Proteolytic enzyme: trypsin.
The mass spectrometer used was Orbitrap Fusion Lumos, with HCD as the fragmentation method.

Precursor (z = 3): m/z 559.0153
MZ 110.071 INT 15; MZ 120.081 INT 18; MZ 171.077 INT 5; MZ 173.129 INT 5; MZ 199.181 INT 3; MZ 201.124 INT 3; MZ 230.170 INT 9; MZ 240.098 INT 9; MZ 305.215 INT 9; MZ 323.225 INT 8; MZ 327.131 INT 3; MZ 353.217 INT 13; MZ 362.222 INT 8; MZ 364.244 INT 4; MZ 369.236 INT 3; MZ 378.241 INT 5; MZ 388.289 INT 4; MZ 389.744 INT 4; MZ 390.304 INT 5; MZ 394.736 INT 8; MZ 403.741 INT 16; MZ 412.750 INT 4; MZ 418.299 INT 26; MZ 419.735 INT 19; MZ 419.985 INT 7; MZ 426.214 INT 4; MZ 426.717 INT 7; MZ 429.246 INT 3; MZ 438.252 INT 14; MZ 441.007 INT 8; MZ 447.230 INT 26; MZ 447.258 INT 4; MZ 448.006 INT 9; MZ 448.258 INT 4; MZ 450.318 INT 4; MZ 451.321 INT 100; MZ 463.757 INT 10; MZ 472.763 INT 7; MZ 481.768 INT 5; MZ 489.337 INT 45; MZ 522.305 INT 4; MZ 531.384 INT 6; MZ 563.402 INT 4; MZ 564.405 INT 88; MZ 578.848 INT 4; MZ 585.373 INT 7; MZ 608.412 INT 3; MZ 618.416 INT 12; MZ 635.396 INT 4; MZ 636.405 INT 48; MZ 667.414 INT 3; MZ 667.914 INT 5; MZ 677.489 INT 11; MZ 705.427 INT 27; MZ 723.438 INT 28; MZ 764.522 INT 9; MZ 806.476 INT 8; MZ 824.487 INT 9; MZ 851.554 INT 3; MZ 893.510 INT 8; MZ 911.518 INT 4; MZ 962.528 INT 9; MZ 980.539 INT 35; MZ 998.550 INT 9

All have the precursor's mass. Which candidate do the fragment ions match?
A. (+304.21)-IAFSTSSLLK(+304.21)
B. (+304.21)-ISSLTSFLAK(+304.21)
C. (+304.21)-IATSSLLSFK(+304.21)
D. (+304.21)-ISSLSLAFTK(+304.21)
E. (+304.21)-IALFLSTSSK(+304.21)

Best fit: A
How many b and y ions does each candidate match? 12 for A, 3 for B, 3 for C, 2 for D and 3 for E.

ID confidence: 0.99
Peaks accounted for: 120.081: imm. F | 173.129: internal-SL-CO | 201.124: internal-SL | 305.215: tag ion | 390.304: a1 | 418.299: b1 | 451.321: y1 | 489.337: b2 | 564.405: y2 | 608.412: a3 | 636.405: b3 | 677.489: y3 | 705.427: b4-H2O | 723.438: b4 | 764.522: y4 | 806.476: b5-H2O | 824.487: b5 | 851.554: y5 | 893.510: b6-H2O | 911.518: b6 | 980.539: b7-H2O | 998.550: b7